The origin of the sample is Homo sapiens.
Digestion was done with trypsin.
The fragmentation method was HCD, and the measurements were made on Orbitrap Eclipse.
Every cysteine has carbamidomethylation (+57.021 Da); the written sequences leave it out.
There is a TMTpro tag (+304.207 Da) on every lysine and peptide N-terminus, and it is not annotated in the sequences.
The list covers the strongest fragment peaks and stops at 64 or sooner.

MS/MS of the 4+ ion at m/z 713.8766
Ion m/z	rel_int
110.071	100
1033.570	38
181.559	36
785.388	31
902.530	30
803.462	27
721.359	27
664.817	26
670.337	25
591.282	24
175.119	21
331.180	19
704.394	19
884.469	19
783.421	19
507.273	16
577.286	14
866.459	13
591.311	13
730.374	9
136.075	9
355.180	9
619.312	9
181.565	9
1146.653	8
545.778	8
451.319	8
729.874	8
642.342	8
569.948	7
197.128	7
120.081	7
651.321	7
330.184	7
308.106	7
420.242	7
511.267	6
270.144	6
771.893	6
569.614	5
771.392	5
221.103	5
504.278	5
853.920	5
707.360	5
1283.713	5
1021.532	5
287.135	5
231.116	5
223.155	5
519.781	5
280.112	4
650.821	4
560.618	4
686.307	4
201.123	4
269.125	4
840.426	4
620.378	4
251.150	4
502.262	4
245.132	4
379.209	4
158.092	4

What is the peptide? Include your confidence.
DSYLTHCFLQHLMVVLSSLER
Confidence: firm
Next best: none in contention

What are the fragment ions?
- imm(H), 110.071
- y9+, 1033.570
- b10++, 785.388
- y8+, 902.530
- y7+, 803.462
- b9++, 721.359
- b8++, 664.817
- b3+, 670.337
- b7++, 591.282
- y1+, 175.119
- y6+, 704.394
- b5+, 884.469
- b4+, 783.421
- b2+, 507.273
- b5-H2O+, 866.459
- y5+, 591.311
- imm(Y), 136.075
- y10+, 1146.653
- a3+, 642.342
- b11+++ isotope, 569.948
- imm(F), 120.081
- int MVV, 330.184
- int CF, 308.106
- b1+, 420.242
- b6++, 511.267
- b11+++, 569.614
- y4+, 504.278
- b11++, 853.920
- y11+, 1283.713
- b6+, 1021.532
- y2-NH3+, 287.135
- int MV, 231.116
- int HL-CO, 223.155
- int CF-CO, 280.112
- int LS, 201.123
- int HL, 251.150
- b6-H2O++, 502.262
- int LM, 245.132
- int LQH, 379.209
- y1-NH3+, 158.092

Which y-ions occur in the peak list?
y1, y4, y5, y6, y7, y8, y9, y10 and y11.

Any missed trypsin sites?
No.

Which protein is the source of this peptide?
Nischarin (NISCH, Q9Y2I1), residues 1261 to 1281.

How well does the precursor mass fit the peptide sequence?
Since the calculated m/z is 713.8744, the error works out to +3.1 ppm.